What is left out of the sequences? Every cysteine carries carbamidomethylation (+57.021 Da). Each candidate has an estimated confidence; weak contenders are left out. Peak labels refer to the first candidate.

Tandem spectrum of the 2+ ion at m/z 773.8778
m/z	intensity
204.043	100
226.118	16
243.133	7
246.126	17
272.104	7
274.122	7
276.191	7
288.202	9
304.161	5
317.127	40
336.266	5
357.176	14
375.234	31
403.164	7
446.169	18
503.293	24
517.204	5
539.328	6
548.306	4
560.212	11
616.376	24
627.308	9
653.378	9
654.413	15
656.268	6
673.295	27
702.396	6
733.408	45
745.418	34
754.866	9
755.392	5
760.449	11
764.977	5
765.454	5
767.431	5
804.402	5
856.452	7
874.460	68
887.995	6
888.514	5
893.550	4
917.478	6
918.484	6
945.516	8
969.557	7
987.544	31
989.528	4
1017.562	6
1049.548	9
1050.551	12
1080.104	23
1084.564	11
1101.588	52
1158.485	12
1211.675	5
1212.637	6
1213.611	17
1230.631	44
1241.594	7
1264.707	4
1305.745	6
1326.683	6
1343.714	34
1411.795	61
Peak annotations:
- 288.20: y2
- 375.23: y3
- 503.29: y4
- 616.38: y5
- 745.42: y6
- 874.46: y7
- 987.54: y8
- 1101.59: y9
- 1230.63: y10
- 1343.71: y11
- 204.04: b1
- 317.13: b2
- 446.17: b3
- 560.21: b4
- 673.30: b5
- 856.45: y7-H2O
- 1084.56: y9-NH3
- 1213.61: y10-NH3
- 1326.68: y11-NH3
- 656.27: b5-NH3
- 243.13: int IE
- 357.18: int IEN
Best hit: (+43.01)-CIENLEELQSLR
Confidence: 99%
Other contenders: none
Modifications: carbamylation on the N-terminus
Theoretical neutral mass: 1545.7457 Da
Mass error: -3.0 ppm
Protein: Protein phosphatase 1 regulatory subunit 7 (PPP1R7, Q15435)
Residues: 112-123
Order taken from the database: L11-R12

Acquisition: In terms of species, the sample is from Homo sapiens. Cleavage enzyme: trypsin. Precursors were fragmented using HCD.